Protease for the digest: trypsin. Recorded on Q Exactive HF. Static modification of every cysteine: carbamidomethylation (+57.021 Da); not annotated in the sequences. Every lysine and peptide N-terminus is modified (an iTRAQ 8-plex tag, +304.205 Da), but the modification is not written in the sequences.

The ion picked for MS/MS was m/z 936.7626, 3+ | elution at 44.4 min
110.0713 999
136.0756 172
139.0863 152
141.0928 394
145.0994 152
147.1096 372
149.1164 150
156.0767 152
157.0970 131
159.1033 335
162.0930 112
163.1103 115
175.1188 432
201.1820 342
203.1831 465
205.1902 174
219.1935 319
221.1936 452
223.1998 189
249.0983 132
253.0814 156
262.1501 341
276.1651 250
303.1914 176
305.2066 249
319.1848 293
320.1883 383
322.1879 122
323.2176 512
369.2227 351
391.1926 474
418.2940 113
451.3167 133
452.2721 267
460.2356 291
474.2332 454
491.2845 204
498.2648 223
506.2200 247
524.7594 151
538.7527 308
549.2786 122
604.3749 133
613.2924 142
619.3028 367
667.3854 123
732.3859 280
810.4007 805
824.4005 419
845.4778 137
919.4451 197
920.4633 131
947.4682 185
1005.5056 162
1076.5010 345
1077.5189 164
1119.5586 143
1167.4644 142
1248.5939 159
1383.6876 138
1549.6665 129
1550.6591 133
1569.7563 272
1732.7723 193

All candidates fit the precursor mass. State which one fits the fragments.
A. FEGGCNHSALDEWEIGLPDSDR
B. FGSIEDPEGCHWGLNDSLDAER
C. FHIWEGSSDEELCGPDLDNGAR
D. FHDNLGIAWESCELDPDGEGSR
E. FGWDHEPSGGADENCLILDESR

E, i.e. FGWDHEPSGGADENCLILDESR.

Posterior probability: 99%
Peak labels: 110.07 [immonium H]; 175.12 [y(1)]; 262.15 [y(2)]; 391.19 [y(3)]; 452.27 [b(1)]; 474.23 [b(5)^2]; 491.28 [b(2)-18]; 506.22 [y(4)]; 538.75 [b(6)^2]; 619.30 [y(5)]; 667.39 [a(3)]; 732.39 [y(6)]; 810.40 [b(4)]; 845.48 [y(7)]; 947.47 [b(5)]; 1005.51 [y(8)]; 1076.50 [b(6)]; 1119.56 [y(9)]; 1248.59 [y(10)]; 1732.77 [y(16)]